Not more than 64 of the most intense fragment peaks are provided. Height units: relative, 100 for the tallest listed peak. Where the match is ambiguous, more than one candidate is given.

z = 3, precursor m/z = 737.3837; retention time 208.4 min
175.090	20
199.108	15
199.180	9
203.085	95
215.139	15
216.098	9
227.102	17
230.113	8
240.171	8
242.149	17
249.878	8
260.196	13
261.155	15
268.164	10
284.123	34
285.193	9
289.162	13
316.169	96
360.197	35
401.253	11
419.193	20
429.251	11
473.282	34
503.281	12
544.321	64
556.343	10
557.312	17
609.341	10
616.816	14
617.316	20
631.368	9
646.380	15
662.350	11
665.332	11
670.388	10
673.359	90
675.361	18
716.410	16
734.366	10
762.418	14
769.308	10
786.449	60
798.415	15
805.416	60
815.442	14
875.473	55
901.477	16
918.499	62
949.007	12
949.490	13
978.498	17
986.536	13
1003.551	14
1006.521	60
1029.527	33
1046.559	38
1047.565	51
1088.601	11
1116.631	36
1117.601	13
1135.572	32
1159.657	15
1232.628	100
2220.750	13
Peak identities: 289.162 is y2, 360.197 is y3, 473.282 is y4, 544.321 is y5, 673.359 is y6, 786.449 is y7, 1006.521 is y9, 1135.572 is y10, 1232.628 is y11, 616.816 is y11++, 285.193 is b2, 556.343 is b5, 815.442 is b7, 978.498 is b8, 268.164 is b2-NH3, 798.415 is b7-NH3, 284.123 is internal PEG, 617.316 is y11++ 13C
Peptide candidates:
* [Carbamyl]-KLGLTMQYPEGYLEALANR (confident)
Calculated mass: 2209.1201 Da
Precursor error: +4.1 ppm
Intensity explained: 38%
Bond coverage: 12 of 18
Taxon: Homo sapiens
Observed mass: 2209.129 Da
Order not shown by the fragments: K1-L2, G3-T5, M6-Q7, G11-Y12, N18-R19

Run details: Sample species: Homo sapiens. Digest: trypsin. Ion dissociation was performed by HCD.